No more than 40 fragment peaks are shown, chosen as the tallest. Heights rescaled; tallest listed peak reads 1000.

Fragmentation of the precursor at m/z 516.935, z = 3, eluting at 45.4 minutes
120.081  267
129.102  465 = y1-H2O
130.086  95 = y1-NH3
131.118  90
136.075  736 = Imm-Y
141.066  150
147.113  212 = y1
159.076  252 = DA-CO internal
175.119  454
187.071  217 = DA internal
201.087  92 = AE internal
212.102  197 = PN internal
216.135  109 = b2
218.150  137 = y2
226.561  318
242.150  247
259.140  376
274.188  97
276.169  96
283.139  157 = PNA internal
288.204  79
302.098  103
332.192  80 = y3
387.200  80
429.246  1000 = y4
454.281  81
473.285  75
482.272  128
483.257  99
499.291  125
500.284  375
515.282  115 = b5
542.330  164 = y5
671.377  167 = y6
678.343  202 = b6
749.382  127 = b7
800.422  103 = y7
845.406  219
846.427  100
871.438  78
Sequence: SKLDAYAEEIPNAK - 0.99
Molecular formula: C68H109N17O24
Monoisotopic mass: 1547.7831 Da
Explained intensity: 56%
Protein match: Carbohydrate ABC transporter membrane protein 2, CUT1 family (Ferpe_0195, H9UA03)
Position in protein: 406-419
Taxon: Fervidobacterium pennivorans
Precursor neutral mass: 1547.783 Da
Order not shown by the fragments: S1-K2, L3-A5

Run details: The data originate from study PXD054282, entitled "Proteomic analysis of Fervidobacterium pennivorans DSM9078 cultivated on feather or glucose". The sample was sourced from Fervidobacterium pennivorans DSM 9078. Recorded for this sample: strain: DSM 9078; genome: CP003260. Digestion was done with trypsin. The data come from Orbitrap Exploris 480.